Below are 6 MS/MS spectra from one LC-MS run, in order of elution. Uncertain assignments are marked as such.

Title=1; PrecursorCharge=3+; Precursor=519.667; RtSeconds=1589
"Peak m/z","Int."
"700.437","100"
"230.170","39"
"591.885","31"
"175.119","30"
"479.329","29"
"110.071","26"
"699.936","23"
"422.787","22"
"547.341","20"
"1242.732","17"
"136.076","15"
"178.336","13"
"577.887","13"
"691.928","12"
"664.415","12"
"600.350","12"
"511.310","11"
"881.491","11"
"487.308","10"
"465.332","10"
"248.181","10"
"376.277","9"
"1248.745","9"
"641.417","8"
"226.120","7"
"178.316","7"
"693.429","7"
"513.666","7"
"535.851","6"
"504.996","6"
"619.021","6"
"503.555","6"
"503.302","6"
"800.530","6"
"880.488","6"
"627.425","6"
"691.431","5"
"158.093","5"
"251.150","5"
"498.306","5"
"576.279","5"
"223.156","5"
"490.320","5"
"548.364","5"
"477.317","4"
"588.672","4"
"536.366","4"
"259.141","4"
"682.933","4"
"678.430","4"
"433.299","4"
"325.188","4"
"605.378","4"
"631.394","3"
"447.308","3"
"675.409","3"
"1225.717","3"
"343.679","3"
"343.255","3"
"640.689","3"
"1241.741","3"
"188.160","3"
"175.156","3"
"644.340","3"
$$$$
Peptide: K(tmt)EK(tmt)LPQVTR
Confidence in the match: tentative
Next best: (tmt)-KEK(tmt)LPQVTR (doubtful)
These differ only in where the modification sits.
Assigned peaks under the best match: y1-NH3 = 158.093, y1 = 175.119, cleaved tag = 230.170, y2-NH3 = 259.141, int. PQV = 325.188, b3++ = 422.787, b4++ = 479.329, b2 = 487.308, precursor-H2O+++ = 513.666, y7++ = 535.851, b6++ = 591.885, y5 = 600.350, b7++ = 641.417, b8-H2O++ = 682.933

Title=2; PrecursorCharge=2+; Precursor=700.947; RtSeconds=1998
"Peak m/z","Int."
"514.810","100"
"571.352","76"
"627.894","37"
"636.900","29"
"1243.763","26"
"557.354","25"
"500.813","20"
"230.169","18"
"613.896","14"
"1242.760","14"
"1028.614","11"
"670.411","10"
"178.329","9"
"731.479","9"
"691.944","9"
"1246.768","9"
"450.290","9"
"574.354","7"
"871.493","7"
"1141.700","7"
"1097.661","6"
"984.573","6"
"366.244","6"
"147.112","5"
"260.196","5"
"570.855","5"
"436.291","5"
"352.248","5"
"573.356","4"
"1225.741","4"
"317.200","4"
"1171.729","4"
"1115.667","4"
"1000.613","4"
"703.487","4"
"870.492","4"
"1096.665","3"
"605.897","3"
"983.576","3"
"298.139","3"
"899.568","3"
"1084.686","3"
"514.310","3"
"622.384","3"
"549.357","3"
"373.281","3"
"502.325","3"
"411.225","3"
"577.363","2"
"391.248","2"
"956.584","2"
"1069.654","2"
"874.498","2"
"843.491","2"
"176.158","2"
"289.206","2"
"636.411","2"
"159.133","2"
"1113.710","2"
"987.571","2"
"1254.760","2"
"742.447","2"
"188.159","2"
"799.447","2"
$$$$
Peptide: no reliable match

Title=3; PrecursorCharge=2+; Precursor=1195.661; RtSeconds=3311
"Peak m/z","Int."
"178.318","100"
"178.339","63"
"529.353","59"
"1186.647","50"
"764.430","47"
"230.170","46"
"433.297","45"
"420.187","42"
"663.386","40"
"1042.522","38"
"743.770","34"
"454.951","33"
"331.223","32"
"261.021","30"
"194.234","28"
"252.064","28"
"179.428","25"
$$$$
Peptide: (tmt)-TVVSGSC(cam)AAHSLLITTEGK(tmt) with an M+1 precursor
Confidence in the match: fairly confident
Monoisotopic mass: 2388.3088 Da
Assigned peaks: cleaved tag = 230.170, y2 = 433.297, b3 = 529.353, y4 = 663.386, y5 = 764.430, precursor-NH3++ = 1186.647

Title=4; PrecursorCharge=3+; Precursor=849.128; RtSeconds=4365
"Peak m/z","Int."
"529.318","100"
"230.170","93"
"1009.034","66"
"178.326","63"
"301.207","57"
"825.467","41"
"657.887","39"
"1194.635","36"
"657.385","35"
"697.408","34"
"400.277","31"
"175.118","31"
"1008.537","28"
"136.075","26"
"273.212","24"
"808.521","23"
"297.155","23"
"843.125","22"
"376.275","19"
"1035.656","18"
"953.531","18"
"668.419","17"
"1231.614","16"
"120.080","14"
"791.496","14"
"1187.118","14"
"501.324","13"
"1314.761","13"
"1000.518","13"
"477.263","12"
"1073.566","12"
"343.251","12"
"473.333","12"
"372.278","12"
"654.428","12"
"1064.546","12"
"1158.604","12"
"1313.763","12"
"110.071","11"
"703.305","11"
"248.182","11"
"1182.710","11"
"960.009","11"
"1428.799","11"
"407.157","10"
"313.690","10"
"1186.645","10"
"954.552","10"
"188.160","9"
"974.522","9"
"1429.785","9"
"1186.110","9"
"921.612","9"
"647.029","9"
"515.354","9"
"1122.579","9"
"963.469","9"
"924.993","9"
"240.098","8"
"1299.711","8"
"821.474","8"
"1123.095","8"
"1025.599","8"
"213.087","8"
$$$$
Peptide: (tmt)-AVEPAQQYDMFNIYIK(tmt)R with an M+1 precursor
Confidence in the match: confident
Monoisotopic mass: 2543.3612 Da
Assigned peaks: imm(F) = 120.080, imm(Y) = 136.075, y1 = 175.118, cleaved tag = 230.170, a1 = 273.212, int. PAQ = 297.155, b1 = 301.207, a2 = 372.278, b2 = 400.277, int. QYD = 407.157, a3 = 501.324, y2-NH3 = 515.354, b3 = 529.318, y8++ = 657.385, y8++ iso1 = 657.887, b5 = 697.408, int. PAQQYD = 703.305, y4-NH3 = 791.496, y4 = 808.521, b6 = 825.467, precursor-NH3+++ = 843.125, y5 = 921.612, b7 = 953.531, y13++ = 960.009, y14++ = 1008.537, y14++ iso1 = 1009.034, y6 = 1035.656, y15-NH3++ = 1064.546, y16++ = 1122.579, y7 = 1182.710, b9 = 1231.614, y8 = 1313.763, y8 iso1 = 1314.761, y9 = 1428.799

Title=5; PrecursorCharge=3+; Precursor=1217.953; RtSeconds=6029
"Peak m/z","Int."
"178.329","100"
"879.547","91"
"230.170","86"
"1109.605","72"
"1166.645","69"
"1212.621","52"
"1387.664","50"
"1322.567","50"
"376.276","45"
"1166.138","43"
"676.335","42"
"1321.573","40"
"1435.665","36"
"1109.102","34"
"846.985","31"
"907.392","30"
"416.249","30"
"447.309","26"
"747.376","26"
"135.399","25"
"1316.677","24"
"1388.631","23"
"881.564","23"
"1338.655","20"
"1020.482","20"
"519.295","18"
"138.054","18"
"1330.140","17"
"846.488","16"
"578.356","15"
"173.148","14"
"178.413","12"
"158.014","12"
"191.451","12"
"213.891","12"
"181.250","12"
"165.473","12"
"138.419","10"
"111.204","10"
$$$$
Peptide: (tmt)-WMEAC(cam)LGEDLPPTTELEEGLRN(deam)GVYLAK(tmt) with an M+1 precursor
Confidence in the match: fairly confident
Monoisotopic mass: 3649.8414 Da
Assigned peaks: cleaved tag = 230.170, y1 = 376.276, b1 = 416.249, y2 = 447.309, a2 = 519.295, b3 = 676.335, b4 = 747.376, y13++ = 846.488, y13++ iso1 = 846.985, y6 = 879.547, b5 = 907.392, b6 = 1020.482, y18++ = 1109.102, y18++ iso1 = 1109.605, b9 = 1321.573, b9 iso1 = 1322.567

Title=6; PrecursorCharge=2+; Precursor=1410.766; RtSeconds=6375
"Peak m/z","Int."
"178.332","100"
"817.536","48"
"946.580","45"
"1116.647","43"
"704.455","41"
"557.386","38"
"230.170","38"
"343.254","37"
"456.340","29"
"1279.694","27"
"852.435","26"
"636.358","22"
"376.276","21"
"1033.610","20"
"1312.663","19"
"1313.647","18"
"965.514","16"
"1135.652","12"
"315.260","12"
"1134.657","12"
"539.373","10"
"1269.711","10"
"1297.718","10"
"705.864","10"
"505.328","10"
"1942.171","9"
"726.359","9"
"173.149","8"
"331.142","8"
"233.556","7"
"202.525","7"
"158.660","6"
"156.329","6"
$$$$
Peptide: (tmt)-ILTFLESTYIPPSYISEMEK(tmt) with an M+1 precursor
Confidence in the match: confident
Monoisotopic mass: 2818.5120 Da
Assigned peaks: cleaved tag = 230.170, a1 = 315.260, b1 = 343.254, y1 = 376.276, b2 = 456.340, b3-H2O = 539.373, b3 = 557.386, y3 = 636.358, b4 = 704.455, b5 = 817.536, y5 = 852.435, b6 = 946.580, y6 = 965.514, b7 = 1033.610, b8-H2O = 1116.647, b8 = 1134.657, b8 iso1 = 1135.652, b9 = 1297.718, y9 = 1312.663

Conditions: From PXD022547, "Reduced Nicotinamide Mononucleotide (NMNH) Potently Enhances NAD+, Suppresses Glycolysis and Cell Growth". Sample organism: Homo sapiens. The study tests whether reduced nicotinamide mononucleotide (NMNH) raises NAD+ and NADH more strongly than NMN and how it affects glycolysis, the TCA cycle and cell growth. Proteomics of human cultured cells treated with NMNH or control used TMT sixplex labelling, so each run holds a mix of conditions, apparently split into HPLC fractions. Conditions of this sample: material: cultured cells. The proteins were cleaved with trypsin. Instrument: Orbitrap Fusion Lumos (fragmentation by HCD).